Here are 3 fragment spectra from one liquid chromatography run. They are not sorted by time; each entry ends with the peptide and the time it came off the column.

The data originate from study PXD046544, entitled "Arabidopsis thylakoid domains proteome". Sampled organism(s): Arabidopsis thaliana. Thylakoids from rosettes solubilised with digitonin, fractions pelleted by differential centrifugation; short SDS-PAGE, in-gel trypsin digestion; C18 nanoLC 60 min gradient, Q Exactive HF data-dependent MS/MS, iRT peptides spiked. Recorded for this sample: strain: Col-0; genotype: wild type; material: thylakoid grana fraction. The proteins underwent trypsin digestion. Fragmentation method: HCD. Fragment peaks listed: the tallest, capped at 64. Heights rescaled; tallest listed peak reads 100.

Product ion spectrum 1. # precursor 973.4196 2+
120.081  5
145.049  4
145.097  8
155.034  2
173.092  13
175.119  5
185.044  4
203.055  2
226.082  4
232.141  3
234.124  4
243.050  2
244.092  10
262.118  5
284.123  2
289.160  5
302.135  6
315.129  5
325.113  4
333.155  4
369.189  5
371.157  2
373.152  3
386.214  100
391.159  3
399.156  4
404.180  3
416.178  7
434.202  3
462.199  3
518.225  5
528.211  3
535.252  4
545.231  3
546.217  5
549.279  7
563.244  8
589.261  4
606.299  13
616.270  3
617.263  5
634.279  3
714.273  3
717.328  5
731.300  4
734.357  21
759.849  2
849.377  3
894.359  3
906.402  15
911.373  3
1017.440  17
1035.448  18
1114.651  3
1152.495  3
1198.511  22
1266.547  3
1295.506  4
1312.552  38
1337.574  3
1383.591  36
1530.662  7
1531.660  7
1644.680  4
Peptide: TAENFANYT(+27.99)GDQGYPGGR, probability 0.90
Peak assignments:
- imm(F), 120.081
- a2, 145.097
- b2, 173.092
- y1, 175.119
- int(EN-18), 226.082
- y2, 232.141
- int(NF-28), 234.124
- int(EN), 244.092
- int(NF), 262.118
- b3-18, 284.123
- y3, 289.160
- b3, 302.135
- int(AEN), 315.129
- int(NFA), 333.155
- y4-17, 369.189
- int(ENF-18), 373.152
- y4, 386.214
- int(ENF), 391.159
- b4-17, 399.156
- b4, 416.178
- int(AENF), 462.199
- y10^2, 518.225
- a5, 535.252
- b5-18, 545.231
- b5-17, 546.217
- y5, 549.279
- b5, 563.244
- y6, 606.299
- b6-18, 616.270
- b6-17, 617.263
- b6, 634.279
- y7-17, 717.328
- b7-17, 731.300
- y7, 734.357
- y8, 849.377
- b8-17, 894.359
- y9, 906.402
- b8, 911.373
- y10-18, 1017.440
- y10, 1035.448
- y11, 1198.511
- y12-17, 1295.506
- y12, 1312.552
- y13, 1383.591
- y14, 1530.662
- y14 13C, 1531.660
- y15, 1644.680
Recorded at 29.2 min

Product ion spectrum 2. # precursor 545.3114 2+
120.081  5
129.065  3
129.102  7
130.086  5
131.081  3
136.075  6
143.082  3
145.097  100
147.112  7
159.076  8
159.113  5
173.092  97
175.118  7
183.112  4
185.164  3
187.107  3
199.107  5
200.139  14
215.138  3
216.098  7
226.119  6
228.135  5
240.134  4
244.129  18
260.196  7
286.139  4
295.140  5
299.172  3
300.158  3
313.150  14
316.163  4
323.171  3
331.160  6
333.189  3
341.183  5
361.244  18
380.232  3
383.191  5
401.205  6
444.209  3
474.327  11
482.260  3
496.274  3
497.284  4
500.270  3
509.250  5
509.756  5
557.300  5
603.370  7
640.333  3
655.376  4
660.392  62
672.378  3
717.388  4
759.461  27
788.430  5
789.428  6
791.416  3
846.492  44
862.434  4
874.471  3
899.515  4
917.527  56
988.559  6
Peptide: TAASVGEITLK, probability 0.99
Peak assignments:
- y1-18, 129.102
- y1-17, 130.086
- int(AS-28), 131.081
- int(AA), 143.082
- a2, 145.097
- y1, 147.112
- int(AS), 159.076
- int(SV-28), 159.113
- b2, 173.092
- int(SV), 187.107
- int(IT), 215.138
- b3-18, 226.119
- b3, 244.129
- y2, 260.196
- int(VGE), 286.139
- b4-18, 313.150
- b4, 331.160
- y3, 361.244
- y7^2, 380.232
- int(GEIT), 401.205
- y4, 474.327
- y5, 603.370
- y6, 660.392
- y7, 759.461
- y8, 846.492
- y9-18, 899.515
- y9, 917.527
- y10, 988.559
Recorded at 25.8 min

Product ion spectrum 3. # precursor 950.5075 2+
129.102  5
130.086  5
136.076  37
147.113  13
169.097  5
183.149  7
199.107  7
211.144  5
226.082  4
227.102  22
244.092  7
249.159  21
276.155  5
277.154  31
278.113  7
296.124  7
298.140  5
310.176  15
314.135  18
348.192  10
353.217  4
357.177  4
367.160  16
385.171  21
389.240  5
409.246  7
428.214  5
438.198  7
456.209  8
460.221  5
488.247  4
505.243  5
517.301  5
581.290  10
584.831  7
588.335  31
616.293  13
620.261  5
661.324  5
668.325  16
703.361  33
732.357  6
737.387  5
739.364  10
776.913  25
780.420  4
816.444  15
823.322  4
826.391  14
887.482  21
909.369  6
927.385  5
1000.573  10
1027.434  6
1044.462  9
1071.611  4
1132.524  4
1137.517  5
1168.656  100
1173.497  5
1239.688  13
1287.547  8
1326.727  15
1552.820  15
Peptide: LYAPESAPALALN(+0.98)AQIEK, probability 0.99
Peak assignments:
- y1-18, 129.102
- y1-17, 130.086
- imm(Y), 136.076
- y1, 147.113
- int(AP), 169.097
- int(PE-28), 199.107
- int(PE), 227.102
- a2, 249.159
- y2, 276.155
- b2, 277.154
- int(PES-18), 296.124
- int(APE), 298.140
- int(PES), 314.135
- b3, 348.192
- int(APAL), 353.217
- int(APES), 385.171
- y3, 389.240
- int(LN(+0.98)AQ), 428.214
- y4, 517.301
- y11^2, 584.831
- y5, 588.335
- b6, 661.324
- y6, 703.361
- b7, 732.357
- y15^2, 776.913
- y7, 816.444
- y8, 887.482
- y9, 1000.573
- y10, 1071.611
- y11, 1168.656
- y12, 1239.688
- y13, 1326.727
- y15, 1552.820
Recorded at 37.4 min